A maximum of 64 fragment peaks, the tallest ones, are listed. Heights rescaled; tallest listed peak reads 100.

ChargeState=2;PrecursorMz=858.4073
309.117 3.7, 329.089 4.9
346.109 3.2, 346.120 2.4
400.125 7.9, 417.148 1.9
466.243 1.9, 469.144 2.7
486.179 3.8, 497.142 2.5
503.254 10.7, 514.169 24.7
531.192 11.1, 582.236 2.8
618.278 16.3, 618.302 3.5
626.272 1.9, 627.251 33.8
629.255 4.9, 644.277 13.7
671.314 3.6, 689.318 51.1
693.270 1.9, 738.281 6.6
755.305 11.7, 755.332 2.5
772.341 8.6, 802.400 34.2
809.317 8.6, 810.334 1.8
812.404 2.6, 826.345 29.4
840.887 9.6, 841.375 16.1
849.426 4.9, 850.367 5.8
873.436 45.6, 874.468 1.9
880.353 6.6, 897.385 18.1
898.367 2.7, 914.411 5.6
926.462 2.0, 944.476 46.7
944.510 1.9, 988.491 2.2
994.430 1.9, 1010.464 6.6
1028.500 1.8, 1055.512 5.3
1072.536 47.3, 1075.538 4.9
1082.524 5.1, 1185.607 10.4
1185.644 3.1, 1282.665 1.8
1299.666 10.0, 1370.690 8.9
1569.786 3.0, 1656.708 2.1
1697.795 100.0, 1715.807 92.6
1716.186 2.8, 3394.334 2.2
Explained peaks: p = 1715.807, y6 = 689.318, y10 = 1072.536, y9 = 944.476, y8 = 873.436, y7 = 802.400, b5-NH3 = 627.251, b7-NH3 = 826.345, b4-NH3 = 514.169, b8-NH3 = 897.385, y5 = 618.278, b5 = 644.277, b6-NH3 = 755.305, b4 = 531.192, y4 = 503.254, y11 = 1185.607, y12 = 1299.666, y13 = 1370.690, b6 = 772.341, b3-NH3 = 400.125, b9-NH3 = 1010.464, b8 = 914.411, y10-NH3 = 1055.512, b2-NH3 = 329.089, y6-H2O = 671.314, b2 = 346.120, y9-H2O = 926.462, b5-H2O = 626.272, b3 = 417.148
Leading candidate: (cam)-QC(cam)ANLQAAIADAEQR, 0.40

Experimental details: Species of origin: Mus musculus. Sample details: material: sperm; genotype: Lrrc23 knockout; extract: urea lysate, trypsin digest. Peptides were generated by digestion with trypsin. Analysis was carried out on timsTOF Pro.